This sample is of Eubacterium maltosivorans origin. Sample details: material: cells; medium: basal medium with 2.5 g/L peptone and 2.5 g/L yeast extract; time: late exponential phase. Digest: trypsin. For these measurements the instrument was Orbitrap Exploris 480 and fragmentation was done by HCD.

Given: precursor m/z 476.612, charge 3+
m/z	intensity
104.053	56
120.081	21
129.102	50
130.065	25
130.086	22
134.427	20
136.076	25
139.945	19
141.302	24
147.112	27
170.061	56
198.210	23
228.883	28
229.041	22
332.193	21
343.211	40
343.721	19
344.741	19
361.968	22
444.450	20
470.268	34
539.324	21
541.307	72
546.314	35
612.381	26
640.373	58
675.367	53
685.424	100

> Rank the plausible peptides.
RLAEAVIETIGQK
Confidence in the match: 99%
Also possible: none

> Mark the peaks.
129.102 = y1-H2O, 130.086 = y1-NH3, 147.112 = y1, 332.193 = y3, 470.268 = b4, 541.307 = b5, 546.314 = y5, 612.381 = a6, 640.373 = b6, 675.367 = y6

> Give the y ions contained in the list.
y1, y3, y5 and y6.

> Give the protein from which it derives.
Class II aldolase/adducin family protein (CPZ25_015175, A0A4P9CCZ1), residues 139 to 151.

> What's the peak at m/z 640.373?
Peak m/z 640.373 -> b6: the first 6 residues (RLAEAV), charge 1+.

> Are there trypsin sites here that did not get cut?
Missed cleavage count: 1; located after R1.